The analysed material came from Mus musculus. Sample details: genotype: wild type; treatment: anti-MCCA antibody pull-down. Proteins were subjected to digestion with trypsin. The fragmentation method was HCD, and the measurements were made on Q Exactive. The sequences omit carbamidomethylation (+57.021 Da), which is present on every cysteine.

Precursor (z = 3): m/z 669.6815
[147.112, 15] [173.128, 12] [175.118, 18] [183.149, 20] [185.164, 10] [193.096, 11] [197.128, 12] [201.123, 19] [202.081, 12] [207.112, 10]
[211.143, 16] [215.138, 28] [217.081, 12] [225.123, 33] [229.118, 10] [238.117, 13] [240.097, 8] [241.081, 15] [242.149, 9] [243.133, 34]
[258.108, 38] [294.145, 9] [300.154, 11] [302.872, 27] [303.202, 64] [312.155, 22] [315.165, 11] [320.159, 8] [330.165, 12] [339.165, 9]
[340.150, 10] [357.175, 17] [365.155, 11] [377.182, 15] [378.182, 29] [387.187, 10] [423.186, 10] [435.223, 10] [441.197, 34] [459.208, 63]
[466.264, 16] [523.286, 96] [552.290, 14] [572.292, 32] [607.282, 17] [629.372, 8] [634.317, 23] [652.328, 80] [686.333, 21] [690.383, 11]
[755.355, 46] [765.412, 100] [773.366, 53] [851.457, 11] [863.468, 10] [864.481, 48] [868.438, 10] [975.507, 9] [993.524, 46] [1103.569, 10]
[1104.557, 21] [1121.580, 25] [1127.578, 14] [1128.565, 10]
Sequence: [Acetyl]-LSSELNSLQEVLEGYKR
Confidence: good
Runners-up: n/a
Elemental formula: C87H143N23O31; Calculated mass: 2006.0320 Da; Precursor mass error: -4.7 ppm; Cleavages seen: 9 of 16; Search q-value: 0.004; Neutral mass: 2006.023 Da; Residues the ladder does not order: L1-S2, E10-K16
Assigned peaks:
  173.128 int. SL-CO
  175.118 y1
  201.123 int. SL
  202.081 int. NS
  215.138 a2
  217.081 int. SE
  225.123 b2-H2O
  229.118 int. EV
  240.097 int. QE-H2O
  242.149 int. LQ
  243.133 b2
  258.108 int. QE
  300.154 int. LEG
  312.155 b3-H2O
  315.165 int. LNS
  330.165 b3
  339.165 int. ELN-H2O
  357.175 int. ELN
  441.197 b4-H2O
  459.208 b4
  552.290 y9-H2O^2
  572.292 b5
  686.333 b6
  755.355 b7-H2O
  773.366 b7
  868.438 b8-H2O
  993.524 y8
  1103.569 y9-H2O
  1104.557 y9-NH3
  1121.580 y9